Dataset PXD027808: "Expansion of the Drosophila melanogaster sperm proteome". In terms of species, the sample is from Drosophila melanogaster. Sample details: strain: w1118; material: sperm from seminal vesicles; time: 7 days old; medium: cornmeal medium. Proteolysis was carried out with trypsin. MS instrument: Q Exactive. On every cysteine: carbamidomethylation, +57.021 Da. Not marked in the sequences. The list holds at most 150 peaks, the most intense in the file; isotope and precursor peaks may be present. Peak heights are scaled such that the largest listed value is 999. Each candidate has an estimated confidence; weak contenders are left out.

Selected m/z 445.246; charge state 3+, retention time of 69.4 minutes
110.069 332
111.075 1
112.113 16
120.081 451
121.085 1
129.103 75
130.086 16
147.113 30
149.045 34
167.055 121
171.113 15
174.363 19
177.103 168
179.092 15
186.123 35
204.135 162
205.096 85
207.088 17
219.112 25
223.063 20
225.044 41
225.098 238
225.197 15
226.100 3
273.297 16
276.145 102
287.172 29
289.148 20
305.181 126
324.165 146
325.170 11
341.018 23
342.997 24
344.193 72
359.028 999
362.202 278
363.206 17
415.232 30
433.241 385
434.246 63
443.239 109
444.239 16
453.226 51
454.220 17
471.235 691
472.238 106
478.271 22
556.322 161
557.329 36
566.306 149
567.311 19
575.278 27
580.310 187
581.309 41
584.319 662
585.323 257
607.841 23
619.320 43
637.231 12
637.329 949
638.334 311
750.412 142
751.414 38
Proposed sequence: HSVFIIGFAGTGK 99%
Modifications: none | Molecular formula: C63H96N16O16 | Cleavages seen: 11 of 12 | Protein's organism: Drosophila melanogaster | Neutral mass: 1332.716 Da
Ion assignments:
- y7, 637.329
- b4, 471.235
- b5, 584.319
- immonium F, 120.081
- y5, 433.241
- immonium H, 110.069
- y7 M+1, 638.334
- y4, 362.202
- b5 M+1, 585.323
- b2, 225.098
- y6, 580.310
- internal GF-CO, 177.103
- y2, 204.135
- a5, 556.322
- b5-H2O, 566.306
- b3, 324.165
- y8, 750.412
- y3, 305.181
- a4, 443.239
- b4 M+1, 472.238
- internal GF, 205.096
- y1-H2O, 129.103
- y4-H2O, 344.193
- y5 M+1, 434.246
- b4-H2O, 453.226
- y7-H2O, 619.320
- y6 M+1, 581.309
- y8 M+1, 751.414
- a5 M+1, 557.329
- y2-H2O, 186.123
- y1, 147.113
- y5-H2O, 415.232
- y3-H2O, 287.172
- internal FA, 219.112
- b5-H2O M+1, 567.311
- b2-H2O, 207.088
- y4 M+1, 363.206
- y1-NH3, 130.086
- a4 M+1, 444.239
- internal IG, 171.113
- b3 M+1, 325.170
- b2 M+1, 226.100
- immonium F M+1, 121.085